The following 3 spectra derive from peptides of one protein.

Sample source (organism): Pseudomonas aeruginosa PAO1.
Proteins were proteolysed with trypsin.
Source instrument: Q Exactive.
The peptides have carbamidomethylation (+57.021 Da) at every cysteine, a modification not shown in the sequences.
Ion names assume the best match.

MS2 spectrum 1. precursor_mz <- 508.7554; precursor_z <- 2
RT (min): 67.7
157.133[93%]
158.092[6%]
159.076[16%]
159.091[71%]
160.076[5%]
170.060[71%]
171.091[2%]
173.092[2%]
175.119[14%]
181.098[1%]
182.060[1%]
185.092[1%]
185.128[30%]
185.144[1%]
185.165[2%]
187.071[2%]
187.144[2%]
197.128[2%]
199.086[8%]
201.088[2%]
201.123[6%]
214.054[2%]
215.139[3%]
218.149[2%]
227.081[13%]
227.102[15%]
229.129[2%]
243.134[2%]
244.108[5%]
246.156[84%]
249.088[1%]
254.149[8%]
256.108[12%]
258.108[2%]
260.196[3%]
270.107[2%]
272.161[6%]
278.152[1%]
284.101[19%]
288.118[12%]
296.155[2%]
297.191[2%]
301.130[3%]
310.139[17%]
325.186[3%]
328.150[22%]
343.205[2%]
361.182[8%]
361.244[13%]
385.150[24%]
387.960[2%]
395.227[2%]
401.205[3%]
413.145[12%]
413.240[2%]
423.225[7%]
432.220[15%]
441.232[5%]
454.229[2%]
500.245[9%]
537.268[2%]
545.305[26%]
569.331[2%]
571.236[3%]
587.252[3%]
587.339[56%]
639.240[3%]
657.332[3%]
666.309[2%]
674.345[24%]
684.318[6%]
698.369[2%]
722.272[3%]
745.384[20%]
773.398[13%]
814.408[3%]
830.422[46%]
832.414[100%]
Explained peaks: y2 (260.196), y3 (361.244), y5 (587.339), y7 (773.398), y8 (830.422), b2 (244.108), b3 (301.130), y5-H2O (569.331), y6-H2O (698.369), p-NH3 2+ (500.245), internal PET-H2O (310.139), internal PET (328.150), internal PETI (441.232), W immonium (159.091)
Matches:
- WGGEPETIK 0.99

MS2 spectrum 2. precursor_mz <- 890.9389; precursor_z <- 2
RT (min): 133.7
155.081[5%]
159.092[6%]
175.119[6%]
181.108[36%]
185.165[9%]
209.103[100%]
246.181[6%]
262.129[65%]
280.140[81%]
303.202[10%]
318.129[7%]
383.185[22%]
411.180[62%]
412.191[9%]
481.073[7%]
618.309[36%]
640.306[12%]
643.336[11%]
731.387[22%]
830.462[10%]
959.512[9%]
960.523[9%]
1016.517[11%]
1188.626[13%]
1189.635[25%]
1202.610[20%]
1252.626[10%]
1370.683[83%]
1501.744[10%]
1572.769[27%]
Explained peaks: y2 (246.181), y3 (303.202), y6 (618.309), y7 (731.387), y8 (830.462), y9 (959.512), y10 (1016.517), y11 (1202.610), y13 (1370.683), y14 (1501.744), y15 (1572.769), b2 (209.103), b3 (280.140), b4 (411.180), b3-H2O (262.129), a2 (181.108), a4 (383.185), internal PAWGEV (640.306), W immonium (159.092), y9 13C (960.523)
Matches:
- HAAMPAWGEVIGEEGVK 0.99

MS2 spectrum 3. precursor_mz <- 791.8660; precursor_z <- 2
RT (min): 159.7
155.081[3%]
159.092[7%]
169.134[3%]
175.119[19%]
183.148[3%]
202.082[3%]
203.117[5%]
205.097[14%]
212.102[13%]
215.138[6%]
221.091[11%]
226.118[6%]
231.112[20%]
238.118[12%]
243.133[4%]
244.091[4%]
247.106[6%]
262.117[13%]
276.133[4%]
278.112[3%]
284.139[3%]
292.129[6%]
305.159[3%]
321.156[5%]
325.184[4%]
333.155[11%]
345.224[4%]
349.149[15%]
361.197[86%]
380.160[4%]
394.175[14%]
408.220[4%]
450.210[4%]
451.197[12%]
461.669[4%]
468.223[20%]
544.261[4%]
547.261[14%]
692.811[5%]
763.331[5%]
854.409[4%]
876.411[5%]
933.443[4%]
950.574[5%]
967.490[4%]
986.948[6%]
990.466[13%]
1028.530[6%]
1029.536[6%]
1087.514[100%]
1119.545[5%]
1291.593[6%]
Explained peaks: y1 (175.119), y2 (361.197), y4 (547.261), y6 (763.331), y7 (876.411), y8 (990.466), y9 (1087.514), y9 2+ (544.261), y11 (1291.593), b3 (292.129), b4 (349.149), a4 (321.156), internal GF (205.097), internal PN (212.102), internal LT (215.138), internal YG (221.091), internal PNL (325.184), W immonium (159.092)
Matches:
- GAYGFPNLTDADWR 0.99

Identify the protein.
Cbb3-type cytochrome c oxidase subunit (ccoP1, Q9I3G5).

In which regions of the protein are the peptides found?
GAYGFPNLTDADWR (162-175), WGGEPETIK (176-184), HAAMPAWGEVIGEEGVK (192-208).

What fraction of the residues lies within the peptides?
Coverage by residue: 40 of 318 (13%).